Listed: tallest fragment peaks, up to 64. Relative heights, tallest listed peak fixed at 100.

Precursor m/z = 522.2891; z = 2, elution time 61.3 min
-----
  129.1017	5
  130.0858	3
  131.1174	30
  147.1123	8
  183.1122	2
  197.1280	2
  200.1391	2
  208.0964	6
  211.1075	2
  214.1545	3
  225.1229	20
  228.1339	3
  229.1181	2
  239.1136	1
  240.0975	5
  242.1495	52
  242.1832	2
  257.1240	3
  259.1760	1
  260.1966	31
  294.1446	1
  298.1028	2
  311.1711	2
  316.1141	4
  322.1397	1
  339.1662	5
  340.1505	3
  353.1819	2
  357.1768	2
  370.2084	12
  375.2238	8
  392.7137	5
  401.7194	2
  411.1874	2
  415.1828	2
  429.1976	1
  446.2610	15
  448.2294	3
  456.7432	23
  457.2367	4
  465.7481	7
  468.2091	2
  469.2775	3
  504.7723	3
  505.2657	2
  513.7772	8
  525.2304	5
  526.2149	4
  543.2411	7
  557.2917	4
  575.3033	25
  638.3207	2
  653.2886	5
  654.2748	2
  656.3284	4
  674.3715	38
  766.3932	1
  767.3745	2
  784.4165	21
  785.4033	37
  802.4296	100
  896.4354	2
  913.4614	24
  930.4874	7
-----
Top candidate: LQQVEADLK
Confidence: 0.99
Lower-ranked matches: none found
Mass error: -2.1 ppm
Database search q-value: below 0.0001
Neutral mass: 1042.564 Da
Peptide ends: one end was not made by the enzyme
Residues whose order the peaks leave open: none
Marked peaks: 802.4296 = y7, 242.1495 = b2, 674.3715 = y6, 785.4033 = y7-17, 260.1966 = y2, 575.3033 = y5, 913.4614 = y8-17, 456.7432 = y8-18^2, 784.4165 = y7-18, 225.1229 = b2-17, 446.2610 = y4, 370.2084 = b3, 147.1123 = y1, 513.7772 = p-17^2, 375.2238 = y3, 930.4874 = y8, 465.7481 = y8^2, 392.7137 = y7-18^2, 129.1017 = y1-18, 339.1662 = int QVE-18, 557.2917 = y5-18, 457.2367 = y8-17^2, 316.1141 = int EAD, 214.1545 = a2, 257.1240 = int QQ, 130.0858 = y1-17, 228.1339 = int QV, 469.2775 = b4, 353.1819 = b3-17, 415.1828 = int VEAD, 357.1768 = int QVE, 200.1391 = int QV-28, 229.1181 = int VE, 401.7194 = y7^2, 298.1028 = int EAD-18, 211.1075 = int VE-18, 429.1976 = int EADL

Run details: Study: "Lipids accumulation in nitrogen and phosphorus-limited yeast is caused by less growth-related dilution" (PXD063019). Organisms in this study: Yarrowia lipolytica and Rhodotorula toruloides. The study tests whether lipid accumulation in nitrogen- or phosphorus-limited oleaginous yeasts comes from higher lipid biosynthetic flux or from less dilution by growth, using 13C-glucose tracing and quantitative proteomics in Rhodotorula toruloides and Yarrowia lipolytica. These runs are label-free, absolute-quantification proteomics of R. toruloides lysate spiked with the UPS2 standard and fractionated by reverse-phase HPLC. The sample: strain: IFO0880; material: cells; method: label-free data-dependent acquisition, Orbitrap Fusion Lumos. Enzyme used for proteolysis: trypsin. Peptides were fragmented with HCD.